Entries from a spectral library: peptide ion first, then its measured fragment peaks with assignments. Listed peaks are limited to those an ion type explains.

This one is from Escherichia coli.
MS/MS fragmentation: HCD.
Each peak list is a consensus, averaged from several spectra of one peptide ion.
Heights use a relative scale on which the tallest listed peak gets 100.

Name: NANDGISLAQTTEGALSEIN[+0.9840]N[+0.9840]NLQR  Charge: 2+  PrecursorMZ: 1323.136
175.119 24 y1
186.088 15 b2
455.150 13 b5-NH3
530.305 100 y4
568.237 17 b6-NH3
645.333 93 y5
654.290 14 b7-H2O
760.360 74 y6
873.444 28 y7
1002.488 15 y8
1089.518 34 y9
1202.606 22 y10
1330.660 27 y12
1560.747 16 y14
1661.804 19 y15
1860.902 18 y17
2061.005 13 y19
Confidence: strong, 90%
Not ruled out: NANDGISLAQTTEGALSEIN[+0.9840]NN[+0.9840]LQR | very weak, 5%